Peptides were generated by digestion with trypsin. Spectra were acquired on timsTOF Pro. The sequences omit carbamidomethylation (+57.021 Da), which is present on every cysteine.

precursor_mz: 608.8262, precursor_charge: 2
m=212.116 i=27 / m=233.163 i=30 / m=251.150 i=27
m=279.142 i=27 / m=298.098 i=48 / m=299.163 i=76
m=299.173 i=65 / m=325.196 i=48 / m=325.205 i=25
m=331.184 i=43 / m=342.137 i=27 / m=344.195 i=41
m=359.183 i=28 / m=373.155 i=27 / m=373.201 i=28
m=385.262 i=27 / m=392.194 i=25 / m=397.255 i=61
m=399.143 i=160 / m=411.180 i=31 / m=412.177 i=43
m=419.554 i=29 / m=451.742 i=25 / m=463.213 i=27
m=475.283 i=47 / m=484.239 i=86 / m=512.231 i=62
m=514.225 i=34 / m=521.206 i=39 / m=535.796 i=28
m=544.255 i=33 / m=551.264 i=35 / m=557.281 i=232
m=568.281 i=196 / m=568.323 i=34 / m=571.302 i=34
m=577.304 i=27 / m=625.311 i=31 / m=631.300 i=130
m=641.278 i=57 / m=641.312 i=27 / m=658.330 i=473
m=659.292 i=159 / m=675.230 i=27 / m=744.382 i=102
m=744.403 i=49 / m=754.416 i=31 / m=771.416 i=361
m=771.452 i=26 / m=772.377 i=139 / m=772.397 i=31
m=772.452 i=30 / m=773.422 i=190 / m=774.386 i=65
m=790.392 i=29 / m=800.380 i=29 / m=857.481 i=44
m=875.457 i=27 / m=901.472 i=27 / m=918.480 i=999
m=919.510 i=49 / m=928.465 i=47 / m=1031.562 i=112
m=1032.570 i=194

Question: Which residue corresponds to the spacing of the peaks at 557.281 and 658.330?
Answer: The distance between the peaks is 101.049, which fits the residue mass of threonine (T), 101.048.

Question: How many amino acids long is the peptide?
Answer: Residue count: 10.

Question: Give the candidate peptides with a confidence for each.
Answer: NAIFITCHLK
Posterior probability: 99%

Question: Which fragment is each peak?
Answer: internal HL at 251.150, internal CH at 298.098, b3 at 299.173, y3 at 397.255, internal TCH at 399.143, internal CHL at 411.180, y4 at 557.281, y5-NH3 at 641.312, y5 at 658.330, y6 at 771.416, y7 at 918.480, y8 at 1031.562